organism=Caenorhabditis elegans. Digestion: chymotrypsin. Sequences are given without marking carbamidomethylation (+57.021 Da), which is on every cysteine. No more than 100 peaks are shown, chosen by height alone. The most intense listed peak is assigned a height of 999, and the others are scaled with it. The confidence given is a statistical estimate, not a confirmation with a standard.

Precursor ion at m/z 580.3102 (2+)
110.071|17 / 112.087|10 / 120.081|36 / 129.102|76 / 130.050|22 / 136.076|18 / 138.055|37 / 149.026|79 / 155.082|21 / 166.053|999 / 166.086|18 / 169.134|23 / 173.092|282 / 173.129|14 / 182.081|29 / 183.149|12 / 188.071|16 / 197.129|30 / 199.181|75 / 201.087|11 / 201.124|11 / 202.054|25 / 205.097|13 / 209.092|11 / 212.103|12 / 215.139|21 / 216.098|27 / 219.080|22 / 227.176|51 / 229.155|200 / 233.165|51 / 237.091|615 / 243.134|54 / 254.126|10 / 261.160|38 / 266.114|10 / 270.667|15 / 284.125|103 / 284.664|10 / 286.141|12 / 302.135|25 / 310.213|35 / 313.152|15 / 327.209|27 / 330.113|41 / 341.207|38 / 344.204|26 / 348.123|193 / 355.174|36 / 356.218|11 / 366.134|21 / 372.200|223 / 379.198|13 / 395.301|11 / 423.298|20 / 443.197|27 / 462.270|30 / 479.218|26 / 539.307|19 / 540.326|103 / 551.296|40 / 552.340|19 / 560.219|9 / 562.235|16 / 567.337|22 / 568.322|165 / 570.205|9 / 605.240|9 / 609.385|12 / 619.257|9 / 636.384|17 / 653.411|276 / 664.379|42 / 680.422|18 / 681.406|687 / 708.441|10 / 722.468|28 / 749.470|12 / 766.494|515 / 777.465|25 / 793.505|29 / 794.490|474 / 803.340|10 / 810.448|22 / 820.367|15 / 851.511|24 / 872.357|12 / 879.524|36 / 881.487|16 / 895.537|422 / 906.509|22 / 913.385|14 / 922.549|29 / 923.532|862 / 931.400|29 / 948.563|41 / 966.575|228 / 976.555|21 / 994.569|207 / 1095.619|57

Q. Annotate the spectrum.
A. 166.05 y1 +M(ox); 237.09 y2 +A; 366.13 y3 +E; 479.22 y4 +I; 216.10 b2 +TN; 372.20 b3 +R; 568.32 b5 +PV; 284.66 b5 2+; 681.41 b6 +L; 341.21 b6 2+; 794.49 b7 +I; 923.53 b8 +E; 462.27 b8 2+; 994.57 b9 +A; 173.09 y2-CH4SO; 219.08 y2-H2O; 302.14 y3-CH4SO; 348.12 y3-H2O; 355.17 b3-NH3; 551.30 b5-NH3; 664.38 b6-NH3; 777.47 b7-NH3; 906.51 b8-NH3; 976.56 b9-H2O; 344.20 a3; 540.33 a5; 653.41 a6; 766.49 a7; 895.54 a8; 966.58 a9; 169.13 PV-CO internal; 197.13 PV internal; 199.18 LI-CO internal; 201.09 EA internal; 215.14 IE-CO internal; 227.18 LI internal; 243.13 IE internal; 310.21 PVL internal; 356.22 LIE internal; 423.30 PVLI internal; 552.34 PVLIE internal; 112.09 imm R-NH3

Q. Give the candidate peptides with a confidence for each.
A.
1. TNRPVLIEAM(ox) [near certain]

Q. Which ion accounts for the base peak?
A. That peak, m/z 166.053, is y1: the last residue (M), charge 1+.